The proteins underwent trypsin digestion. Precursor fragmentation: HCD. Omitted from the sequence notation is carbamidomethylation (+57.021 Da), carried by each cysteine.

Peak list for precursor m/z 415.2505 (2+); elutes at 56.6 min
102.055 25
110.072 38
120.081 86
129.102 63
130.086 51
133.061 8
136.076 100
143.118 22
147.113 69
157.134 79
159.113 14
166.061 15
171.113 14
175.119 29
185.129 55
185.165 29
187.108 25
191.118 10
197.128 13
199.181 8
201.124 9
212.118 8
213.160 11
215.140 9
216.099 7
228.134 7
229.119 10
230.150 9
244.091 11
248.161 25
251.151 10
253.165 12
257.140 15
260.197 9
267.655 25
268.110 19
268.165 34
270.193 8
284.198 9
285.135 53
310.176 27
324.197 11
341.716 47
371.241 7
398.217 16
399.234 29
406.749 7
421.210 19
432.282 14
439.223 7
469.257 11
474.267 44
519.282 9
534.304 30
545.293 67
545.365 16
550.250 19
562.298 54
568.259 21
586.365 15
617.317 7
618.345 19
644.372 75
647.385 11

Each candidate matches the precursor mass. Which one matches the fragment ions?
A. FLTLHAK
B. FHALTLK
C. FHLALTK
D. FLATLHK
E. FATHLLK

The peptide is FHLALTK (C). For the b and y ions, the match counts are 2 for A, 6 for B, 8 for C, 2 for D and 3 for E.

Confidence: 99%
Ions assigned:
110.072 → immonium H
120.081 → immonium F
129.102 → y(1)-H2O
130.086 → y(1)-NH3
147.113 → y(1)
230.150 → y(2)-H2O
248.161 → y(2)
257.140 → a(2)
285.135 → b(2)
341.716 → y(6) 2+
398.217 → b(3)
432.282 → y(4)
469.257 → b(4)
545.365 → y(5)